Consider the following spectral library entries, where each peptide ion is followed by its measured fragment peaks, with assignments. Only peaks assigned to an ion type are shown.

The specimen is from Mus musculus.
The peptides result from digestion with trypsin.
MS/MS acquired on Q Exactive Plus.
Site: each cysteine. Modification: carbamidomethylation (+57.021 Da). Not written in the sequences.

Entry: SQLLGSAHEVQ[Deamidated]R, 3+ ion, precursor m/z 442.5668
101.071:5 "Imm-Q";
102.055:8 "Imm-E";
110.071:40 "Imm-H";
143.118:11 "int(LG-CO)";
145.061:5 "int(GS)";
158.092:2 "y1-NH3";
171.113:9 "int(LG)";
175.119:38 "y1";
188.103:5 "a2";
198.087:8 "b2-H2O";
199.071:18 "b2-NH3";
199.180:40 "int(LL-CO)";
201.123:9 "int(EV-CO)";
209.103:5 "int(AH)";
216.097:100 "b2";
227.175:13 "int(LL)";
229.118:5 "int(EV)";
240.134:8 "int(LGS-H2O)";
258.144:14 "int(LGS)";
284.196:4 "int(LLG)";
304.163:8 "y2";
311.170:6 "b3-H2O";
312.155:5 "b3-NH3";
329.180:16 "b3";
335.169:23 "y5 2+";
370.687:10 "y6 2+";
403.229:20 "y3";
414.202:11 "y7 2+";
433.709:6 "y8-H2O 2+";
499.255:27 "y9 2+";
514.261:4 "y4-H2O";
532.272:41 "y4";
555.797:10 "y10 2+";
611.309:5 "y11-NH3 2+";
663.346:6 "prec 2+";
669.330:45 "y5";
740.365:19 "y6";
827.398:12 "y7";
884.419:74 "y8";
997.509:9 "y9"
Certainty: very strong, 99%